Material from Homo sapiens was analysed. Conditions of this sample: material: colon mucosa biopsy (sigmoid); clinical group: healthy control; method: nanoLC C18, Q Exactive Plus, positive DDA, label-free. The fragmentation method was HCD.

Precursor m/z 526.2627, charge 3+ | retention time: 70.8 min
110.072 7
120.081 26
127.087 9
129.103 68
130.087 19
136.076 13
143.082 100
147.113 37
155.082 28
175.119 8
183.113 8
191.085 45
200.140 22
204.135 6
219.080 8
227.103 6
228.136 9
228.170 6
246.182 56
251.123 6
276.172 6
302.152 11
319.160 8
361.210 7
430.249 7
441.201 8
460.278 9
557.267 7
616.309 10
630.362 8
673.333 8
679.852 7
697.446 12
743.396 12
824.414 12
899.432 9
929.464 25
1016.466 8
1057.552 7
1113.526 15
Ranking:
#1 SMPGFKGEGPEVDVK [confident]
PTMs: none
Precursor error: +3.8 ppm
Explained intensity: 54%
Neutral mass: 1575.766 Da
Assigned peaks:
imm(F) 120.081
y1-H2O 129.103
y1-NH3 130.087
y1 147.113
a2 191.085
b2 219.080
y2-H2O 228.170
y2 246.182
int. PGF 302.152
y3 361.210
int. PGFK 430.249
int. PEVD 441.201
y4 460.278
int. PGFKGE 616.309
y13++ 679.852
y7 743.396
y9 929.464
y10 1057.552